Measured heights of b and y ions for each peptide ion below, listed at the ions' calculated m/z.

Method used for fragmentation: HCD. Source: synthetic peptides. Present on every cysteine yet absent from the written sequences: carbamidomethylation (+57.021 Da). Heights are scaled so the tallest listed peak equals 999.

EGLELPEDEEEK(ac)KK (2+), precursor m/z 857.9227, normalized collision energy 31
> 187.071: 100 b2+
> 300.155: 190 b3+
> 429.198: 190 b4+
> 445.313: 70 y3+
> 542.282: 40 b5+
> 574.356: 30 y4+
> 587.285: 210 y9++
> 643.827: 70 y10++
> 703.398: 20 y5+
> 832.441: 60 y6+
> 947.468: 70 y7+
> 1076.511: 40 y8+
> 1173.563: 999 y9+
> 1286.647: 140 y10+
> 1415.690: 30 y11+

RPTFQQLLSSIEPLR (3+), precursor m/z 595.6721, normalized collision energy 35
> 175.119: 100 y1+
> 254.161: 80 b2+
> 315.672: 140 b5++
> 355.209: 40 b3+
> 379.701: 220 b6++
> 385.256: 270 y3+
> 436.243: 210 b7++
> 492.785: 70 b8++
> 502.277: 120 b4+
> 514.298: 220 y4+
> 627.382: 170 y5+
> 630.336: 200 b5+
> 714.414: 280 y6+
> 758.394: 609 b6+
> 801.446: 999 y7+
> 871.478: 370 b7+
> 914.531: 370 y8+
> 984.562: 50 b8+
> 1027.615: 70 y9+
> 1071.595: 20 b9+
> 1158.627: 30 b10+

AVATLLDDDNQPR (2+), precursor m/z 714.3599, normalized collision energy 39
> 171.113: 999 b2+
> 175.119: 100 y1+
> 242.150: 330 b3+
> 272.172: 500 y2+
> 343.198: 210 b4+
> 400.230: 100 y3+
> 456.282: 30 b5+
> 514.273: 809 y4+
> 629.300: 440 y5+
> 744.327: 529 y6+
> 859.354: 779 y7+
> 972.438: 799 y8+
> 1085.522: 310 y9+
> 1186.570: 170 y10+
> 1257.607: 170 y11+

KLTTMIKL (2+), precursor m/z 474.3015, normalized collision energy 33
> 132.102: 227 y1+
> 242.186: 500 b2+
> 260.197: 999 y2+
> 343.234: 91 b3+
> 373.281: 136 y3+
> 444.282: 45 b4+
> 504.321: 91 y4+
> 575.322: 363 b5+
> 605.369: 91 y5+
> 688.406: 636 b6+
> 706.417: 590 y6+
> 816.501: 91 b7+
> 819.501: 318 y7+

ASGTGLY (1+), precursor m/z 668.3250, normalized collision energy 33
> 159.076: 764 b2+
> 182.081: 999 y1+
> 216.098: 470 b3+
> 295.165: 509 y2+
> 317.146: 450 b4+
> 352.187: 274 y3+
> 374.167: 842 b5+
> 453.234: 118 y4+
> 487.251: 685 b6+
> 510.256: 59 y5+
> 597.288: 59 y6+

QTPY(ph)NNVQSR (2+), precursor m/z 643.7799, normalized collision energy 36
> 175.119: 120 y1+
> 230.114: 70 b2+
> 262.151: 180 y2+
> 390.210: 240 y3+
> 489.278: 140 y4+
> 529.227: 999 y8++
> 579.751: 20 y9++
> 603.321: 150 y5+
> 717.364: 290 y6+
> 960.393: 210 y7+
> 1057.446: 480 y8+

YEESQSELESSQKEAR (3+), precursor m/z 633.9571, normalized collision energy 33
> 175.119: 160 y1+
> 188.103: 30 y3++
> 246.156: 460 y2+
> 293.113: 999 b2+
> 359.696: 30 y6++
> 375.199: 230 y3+
> 403.212: 160 y7++
> 422.156: 130 b3+
> 467.733: 110 y8++
> 503.294: 200 y4+
> 509.188: 30 b4+
> 524.275: 260 y9++
> 588.796: 130 y10++
> 631.352: 130 y5+
> 632.312: 519 y11++
> 696.342: 150 y12++
> 718.384: 270 y6+
> 739.858: 420 y13++
> 804.379: 519 y14++
> 805.416: 829 y7+
> 868.900: 190 y15++
> 934.459: 599 y8+
> 1047.543: 420 y9+
> 1176.585: 180 y10+
> 1263.618: 330 y11+
> 1391.676: 20 y12+
> 1478.708: 20 y13+